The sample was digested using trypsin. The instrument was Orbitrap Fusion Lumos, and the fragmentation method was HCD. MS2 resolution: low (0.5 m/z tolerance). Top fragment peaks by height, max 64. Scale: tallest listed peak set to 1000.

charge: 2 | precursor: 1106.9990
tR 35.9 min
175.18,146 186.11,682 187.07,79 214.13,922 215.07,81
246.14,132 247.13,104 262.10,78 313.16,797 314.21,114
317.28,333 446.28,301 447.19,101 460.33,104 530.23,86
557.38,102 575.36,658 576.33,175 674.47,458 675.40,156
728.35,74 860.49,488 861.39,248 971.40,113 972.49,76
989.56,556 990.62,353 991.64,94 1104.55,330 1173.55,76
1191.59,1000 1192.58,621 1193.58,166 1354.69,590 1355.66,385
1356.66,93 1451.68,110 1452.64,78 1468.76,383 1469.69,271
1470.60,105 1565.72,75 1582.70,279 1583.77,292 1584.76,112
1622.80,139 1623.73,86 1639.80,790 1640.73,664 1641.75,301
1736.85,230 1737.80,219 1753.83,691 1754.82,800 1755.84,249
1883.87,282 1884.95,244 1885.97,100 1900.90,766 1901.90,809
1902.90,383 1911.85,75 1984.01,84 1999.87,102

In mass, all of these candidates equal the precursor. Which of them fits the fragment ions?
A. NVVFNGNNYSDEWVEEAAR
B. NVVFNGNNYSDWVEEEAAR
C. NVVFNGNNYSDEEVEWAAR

Answer: A

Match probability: 99%
Explained peaks:
y1: 175.18
y2: 246.14
y3: 317.28
y4: 446.28
y5: 575.36
y6: 674.47
y7: 860.49
y8: 989.56
y9: 1104.55
y10: 1191.59
y11: 1354.69
y12: 1468.76
y13: 1582.70
y14: 1639.80
y15: 1753.83
y16: 1900.90
y17: 1999.87
b2: 214.13
b3: 313.16
b4: 460.33
y10-18: 1173.55
y12-17: 1451.68
y13-17: 1565.72
y14-17: 1622.80
y15-17: 1736.85
y16-17: 1883.87
b7-17: 728.35
a2: 186.11
b5-17 or y5-18: 557.38
y4 iso1: 447.19
y5 iso1: 576.33
y6 iso1: 675.40
y7 iso1: 861.39
y8 iso1: 990.62
y10 iso1: 1192.58
y11 iso1: 1355.66
y12-17 iso1: 1452.64
y12 iso1: 1469.69
y13 iso1: 1583.77
y14-17 iso1: 1623.73
y14 iso1: 1640.73
y15-17 iso1: 1737.80
y15 iso1: 1754.82
y16-17 iso1: 1884.95
y16 iso1: 1901.90